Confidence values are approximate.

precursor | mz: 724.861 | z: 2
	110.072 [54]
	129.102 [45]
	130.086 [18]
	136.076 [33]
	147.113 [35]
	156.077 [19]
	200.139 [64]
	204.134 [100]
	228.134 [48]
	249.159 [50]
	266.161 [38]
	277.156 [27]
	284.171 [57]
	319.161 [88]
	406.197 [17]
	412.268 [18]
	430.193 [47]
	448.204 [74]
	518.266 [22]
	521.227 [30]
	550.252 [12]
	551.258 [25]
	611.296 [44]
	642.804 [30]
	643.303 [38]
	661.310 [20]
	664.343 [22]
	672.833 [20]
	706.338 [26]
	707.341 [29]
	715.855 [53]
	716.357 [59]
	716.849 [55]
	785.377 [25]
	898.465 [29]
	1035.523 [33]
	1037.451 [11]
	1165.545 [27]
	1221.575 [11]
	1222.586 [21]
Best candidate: NLGEHIDEEKHK [99%]
Modified residues: none | Formula: C61H97N19O22 | Backbone bonds with an ion: 7 of 11 | Organism: Homo sapiens | Order taken from the database: N1-L2, G3-E4, D7-E9
Identified fragments: 110.07 immonium H, 129.10 y1-H2O, 130.09 y1-NH3, 147.11 y1, 200.14 a2, 228.13 b2, 266.16 y2-H2O, 284.17 y2, 412.27 y3, 518.27 y8^2, 551.26 b5, 611.30 y10^2, 642.80 b11-H2O^2, 643.30 b11-NH3^2, 664.34 b6, 715.86 prec-H2O^2, 716.36 prec-NH3^2, 785.38 y6, 898.47 y7, 1035.52 y8, 1037.45 b9, 1165.55 b10, 1221.58 y10

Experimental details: The sample material stems from Homo sapiens. Sample details: material: peripheral blood mononuclear cell nuclear extract; treatment: none (nuclear proteome); extract: nuclear extract, FASP digest; method: label-free, SAX fractionation; fraction: SAX pH 8. The digest was prepared with trypsin. MS/MS fragmentation: HCD.